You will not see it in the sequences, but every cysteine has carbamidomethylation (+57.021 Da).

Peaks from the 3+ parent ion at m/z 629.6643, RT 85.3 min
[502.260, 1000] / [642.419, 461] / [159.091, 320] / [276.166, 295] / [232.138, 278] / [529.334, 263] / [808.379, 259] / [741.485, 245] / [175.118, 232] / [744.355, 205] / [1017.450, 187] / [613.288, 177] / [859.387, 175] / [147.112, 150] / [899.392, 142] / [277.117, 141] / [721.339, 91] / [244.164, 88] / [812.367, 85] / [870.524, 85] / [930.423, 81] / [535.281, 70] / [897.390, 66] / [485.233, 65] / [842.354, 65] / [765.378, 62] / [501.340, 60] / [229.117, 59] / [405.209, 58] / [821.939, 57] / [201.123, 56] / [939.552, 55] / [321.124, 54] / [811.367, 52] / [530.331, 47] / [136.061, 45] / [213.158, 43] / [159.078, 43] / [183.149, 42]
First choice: KTSLVIVESADNQPETR
Estimated probability: 0.99
Molecular formula: C79H135N23O30; Theoretical neutral mass: 1885.9745 Da; Share of listed intensity explained: 65%; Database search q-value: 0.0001; Observed mass: 1885.971 Da; Residues the ladder does not order: K1-V5, N12-Q13
Marked peaks:
175.118,y1 +R
276.166,y2 +T
405.209,y3 +E
502.260,y4 +P
744.355,y6 +NQ
859.387,y7 +D
930.423,y8 +A
1017.450,y9 +S
529.334,b5
642.419,b6 +I
741.485,b7 +V
870.524,b8 +E
485.233,y4-NH3
613.288,y5-NH3
842.354,y7-NH3
939.552,b9-H2O
501.340,a5
201.123,internal SL
213.158,internal LV
229.117,internal VE

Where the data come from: Organisms in this study: Macaca mulatta and Rattus norvegicus. The sample: material: dorsolateral prefrontal cortex; time: 7 years of age; age group: young; extract: heat-stable fraction, total lysate (unenriched). Enzyme: trypsin. Recorded on Q Exactive.